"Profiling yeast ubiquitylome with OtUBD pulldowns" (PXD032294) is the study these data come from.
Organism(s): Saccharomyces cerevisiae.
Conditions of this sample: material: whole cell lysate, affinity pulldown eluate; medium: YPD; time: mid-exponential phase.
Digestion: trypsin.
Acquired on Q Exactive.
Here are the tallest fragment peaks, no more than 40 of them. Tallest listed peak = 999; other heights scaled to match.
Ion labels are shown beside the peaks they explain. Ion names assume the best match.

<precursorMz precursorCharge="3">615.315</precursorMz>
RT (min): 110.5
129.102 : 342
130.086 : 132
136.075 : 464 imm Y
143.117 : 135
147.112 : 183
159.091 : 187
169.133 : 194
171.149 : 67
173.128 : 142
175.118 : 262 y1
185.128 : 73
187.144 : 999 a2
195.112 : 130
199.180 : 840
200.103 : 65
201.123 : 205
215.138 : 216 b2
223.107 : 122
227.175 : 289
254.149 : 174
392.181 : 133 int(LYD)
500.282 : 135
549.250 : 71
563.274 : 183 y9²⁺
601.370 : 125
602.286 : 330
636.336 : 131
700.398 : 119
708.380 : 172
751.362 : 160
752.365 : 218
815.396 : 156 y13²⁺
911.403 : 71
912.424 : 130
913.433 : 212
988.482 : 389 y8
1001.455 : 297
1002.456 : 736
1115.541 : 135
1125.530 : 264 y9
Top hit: TLYDLIHSENLNQQR
Match probability: 0.90
Not ruled out: none in contention
Chemical formula: C79H126N24O27 | Monoisotopic mass: 1842.9224 Da | Share of listed intensity explained: 33% | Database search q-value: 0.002